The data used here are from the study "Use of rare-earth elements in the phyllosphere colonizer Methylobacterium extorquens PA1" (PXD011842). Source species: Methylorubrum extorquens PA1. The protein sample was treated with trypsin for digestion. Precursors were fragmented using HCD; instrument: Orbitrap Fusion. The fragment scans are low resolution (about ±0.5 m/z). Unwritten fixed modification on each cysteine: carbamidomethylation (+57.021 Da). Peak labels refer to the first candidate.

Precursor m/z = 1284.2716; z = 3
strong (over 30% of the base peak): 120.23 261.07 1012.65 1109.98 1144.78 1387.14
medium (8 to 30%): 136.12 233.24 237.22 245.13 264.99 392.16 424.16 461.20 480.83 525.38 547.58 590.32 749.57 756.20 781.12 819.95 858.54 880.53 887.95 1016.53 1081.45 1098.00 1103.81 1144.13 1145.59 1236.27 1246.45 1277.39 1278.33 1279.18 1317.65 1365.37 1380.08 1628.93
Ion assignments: 1387.14 is y26++, 1109.98 is y30+++, 120.23 is imm F, 1012.65 is y19++, 261.07 is b2, 1144.78 is y10, 1278.33 is precursor-H2O+++, 233.24 is a2, 1145.59 is y10 isotope, 781.12 is y22+++, 461.20 is y4, 136.12 is imm Y, 424.16 is b3, 525.38 is b4
Candidate: FLYTPM(+15.99)FYPGNYGFIPHTLSGDGDPCDVLVANTR (low, 60%)
Neutral mass: 3849.793 Da